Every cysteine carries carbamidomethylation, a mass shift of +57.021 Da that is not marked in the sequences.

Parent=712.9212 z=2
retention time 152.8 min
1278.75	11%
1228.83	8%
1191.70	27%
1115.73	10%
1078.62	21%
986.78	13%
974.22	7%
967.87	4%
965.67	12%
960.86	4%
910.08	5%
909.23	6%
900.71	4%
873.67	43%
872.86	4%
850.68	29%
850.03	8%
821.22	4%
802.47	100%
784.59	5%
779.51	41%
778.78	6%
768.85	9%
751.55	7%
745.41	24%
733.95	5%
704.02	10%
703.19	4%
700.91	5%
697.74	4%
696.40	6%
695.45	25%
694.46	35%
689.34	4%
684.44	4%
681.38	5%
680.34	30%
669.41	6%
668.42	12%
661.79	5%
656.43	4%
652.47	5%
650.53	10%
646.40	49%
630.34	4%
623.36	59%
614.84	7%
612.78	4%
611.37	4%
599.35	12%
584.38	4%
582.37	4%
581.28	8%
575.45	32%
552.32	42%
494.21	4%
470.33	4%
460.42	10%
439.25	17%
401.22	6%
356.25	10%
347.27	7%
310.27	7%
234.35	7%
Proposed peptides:
1) [+26.0157]-AVLELAGVADILSK (0.90)
Modified residues: an acetaldehyde adduct on the N-terminus
Theoretical neutral mass: 1423.8286 Da
Precursor mass error: -0.5 ppm
Explained intensity: 71%
Cleavages seen: 12 of 13
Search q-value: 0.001
Source protein: Small ribosomal subunit protein uS5 (rpsE, P21467)
Location: 113-126
Protein's organism: Bacillus subtilis
Measured neutral mass: 1423.828 Da
Fragment ions:
1278.75	11% <b13>
1228.83	8% <y12>
1191.70	27% <b12>
1115.73	10% <y11>
1078.62	21% <b11>
986.78	13% <y10>
974.22	7% <n/a>
967.87	4% <n/a>
965.67	12% <b10>
960.86	4% <n/a>
910.08	5% <n/a>
909.23	6% <n/a>
900.71	4% <n/a>
873.67	43% <y9>
872.86	4% <n/a>
850.68	29% <b9>
850.03	8% <n/a>
821.22	4% <n/a>
802.47	100% <y8>
784.59	5% <y8-H2O>
779.51	41% <b8>
778.78	6% <n/a>
768.85	9% <n/a>
751.55	7% <a8>
745.41	24% <y7>
733.95	5% <n/a>
704.02	10% <prec-H2O²⁺>
703.19	4% <n/a>
700.91	5% <n/a>
697.74	4% <n/a>
696.40	6% <n/a>
695.45	25% <n/a>
694.46	35% <n/a>
689.34	4% <n/a>
684.44	4% <n/a>
681.38	5% <b7 13C>
680.34	30% <b7>
669.41	6% <n/a>
668.42	12% <n/a>
661.79	5% <n/a>
656.43	4% <n/a>
652.47	5% <a7>
650.53	10% <n/a>
646.40	49% <y6>
630.34	4% <n/a>
623.36	59% <b6>
614.84	7% <y12²⁺>
612.78	4% <n/a>
611.37	4% <n/a>
599.35	12% <n/a>
584.38	4% <n/a>
582.37	4% <n/a>
581.28	8% <n/a>
575.45	32% <y5>
552.32	42% <b5>
494.21	4% <n/a>
470.33	4% <n/a>
460.42	10% <y4>
439.25	17% <b4>
401.22	6% <n/a>
356.25	10% <n/a>
347.27	7% <y3>
310.27	7% <b3>
234.35	7% <n/a>

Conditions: Derived from Bacillus subtilis subsp. subtilis str. 168. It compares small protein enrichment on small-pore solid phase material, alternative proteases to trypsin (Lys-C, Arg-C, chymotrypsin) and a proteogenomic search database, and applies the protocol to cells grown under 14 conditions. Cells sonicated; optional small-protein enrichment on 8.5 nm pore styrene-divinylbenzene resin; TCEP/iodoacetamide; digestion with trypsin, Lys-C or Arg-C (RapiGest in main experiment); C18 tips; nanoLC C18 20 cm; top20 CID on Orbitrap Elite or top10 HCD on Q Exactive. The sample: strain: 168 trp+; material: cells; extract: trypsin digest; method: LTQ Orbitrap Elite, CID. Proteins were proteolysed with trypsin. Note that fragmentation was by CID. Expect fragment mass errors of up to 0.5 m/z.